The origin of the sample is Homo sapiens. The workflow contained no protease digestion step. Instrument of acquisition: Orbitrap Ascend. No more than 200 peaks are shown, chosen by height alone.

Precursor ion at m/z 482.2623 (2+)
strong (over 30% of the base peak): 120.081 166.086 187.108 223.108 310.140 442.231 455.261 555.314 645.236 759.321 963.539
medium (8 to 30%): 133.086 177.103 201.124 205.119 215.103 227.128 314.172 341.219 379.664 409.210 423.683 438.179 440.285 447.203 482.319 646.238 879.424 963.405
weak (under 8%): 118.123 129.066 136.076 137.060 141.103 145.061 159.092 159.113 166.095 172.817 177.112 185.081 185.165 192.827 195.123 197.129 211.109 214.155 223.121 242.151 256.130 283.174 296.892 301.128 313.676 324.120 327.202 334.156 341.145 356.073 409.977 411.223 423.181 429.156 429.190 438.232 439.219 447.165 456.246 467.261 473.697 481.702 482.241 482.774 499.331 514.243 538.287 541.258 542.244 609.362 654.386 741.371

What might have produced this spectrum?
DVVQIVSGF
Chance of being right: 99%

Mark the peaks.
166.086 y1, 223.108 y2, 310.140 y3, 409.210 y4, 215.103 b2, 314.172 b3, 442.231 b4, 555.314 b5, 654.386 b6, 538.287 b5-NH3, 187.108 a2, 145.061 int(SG), 214.155 int(QI-CO), 242.151 int(QI), 327.202 int(VVQ), 341.219 int(VQI), 440.285 int(VVQI), 120.081 F immonium

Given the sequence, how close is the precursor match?
Calculated m/z 482.2609 implies an error of +2.9 ppm.

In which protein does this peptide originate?
Protein FAM171A1 (FAM171A1, Q5VUB5), residues 130 to 138.

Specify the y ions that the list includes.
y1, y2, y3 and y4.